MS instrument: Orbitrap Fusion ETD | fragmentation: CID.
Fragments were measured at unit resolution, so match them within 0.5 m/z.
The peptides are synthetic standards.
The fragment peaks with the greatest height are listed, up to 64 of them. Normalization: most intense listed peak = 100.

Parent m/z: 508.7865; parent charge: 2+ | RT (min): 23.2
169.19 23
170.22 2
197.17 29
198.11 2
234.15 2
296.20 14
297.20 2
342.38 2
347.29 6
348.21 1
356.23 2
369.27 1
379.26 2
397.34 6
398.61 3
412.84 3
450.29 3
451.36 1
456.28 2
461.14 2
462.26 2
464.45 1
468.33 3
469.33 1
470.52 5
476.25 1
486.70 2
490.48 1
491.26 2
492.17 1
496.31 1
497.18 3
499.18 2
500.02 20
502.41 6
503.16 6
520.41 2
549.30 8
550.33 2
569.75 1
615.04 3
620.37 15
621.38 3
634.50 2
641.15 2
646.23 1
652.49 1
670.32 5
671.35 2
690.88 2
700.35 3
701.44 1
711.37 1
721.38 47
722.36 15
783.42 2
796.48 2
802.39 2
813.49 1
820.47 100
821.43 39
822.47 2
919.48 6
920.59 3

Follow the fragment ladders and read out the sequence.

Since the precursor at m/z 508.7865 has charge 2+, its neutral mass is 1015.558 Da.

y ladder from the C-terminus, baseline water + proton = 19.018:
y(n) 347.29: +328.27 = a gap that this step does not resolve
y(n) 462.26: +114.97 = D
y(n) 549.30: +87.04 = S
y(n) 620.37: +71.07 = A
y(n) 721.38: +101.01 = T
y(n) 820.47: +99.09 = V
y(n) 919.48: +99.01 = V
End of the y ladder to MH+: 97.09 = P

The b ions, taken from the N-terminus, build up from a proton (1.007):
b2 197.17: +196.16 = a gap that fits P + V (order open)
b3 296.20: +99.03 = V
b4 397.34: +101.14 = T
b5 468.33: +70.99 = A
b7 670.32: +201.99 = a gap that fits A + M, or D + S, or T + T (order open)
From the final b ion to the whole peptide (MH+ minus water): 328.24 = a gap that this step does not resolve

These steps get as far as PVVTASD[gap 328.27], leaving the gaps open.

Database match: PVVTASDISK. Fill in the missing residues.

Gap 328.27 -> ISK (328.211)
The whole peptide comes to 1015.555 Da, against 1015.558 measured.

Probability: 0.99
Fragment matches: 169.19 (a_2); 197.17 (b_2); 296.20 (b_3); 347.29 (y_3); 379.26 (b_4-H2O); 397.34 (b_4); 450.29 (b_5-H2O); 451.36 (b_5-H2O iso1); 462.26 (y_4); 468.33 (b_5); 469.33 (b_5 iso1); 500.02 (precursor-H2O^2+); 549.30 (y_5); 550.33 (y_5 iso1); 620.37 (y_6); 621.38 (y_6 iso1); 670.32 (b_7); 671.35 (b_7 iso1); 721.38 (y_7); 722.36 (y_7 iso1); 820.47 (y_8); 821.43 (y_8 iso1); 919.48 (y_9); 920.59 (y_9 iso1)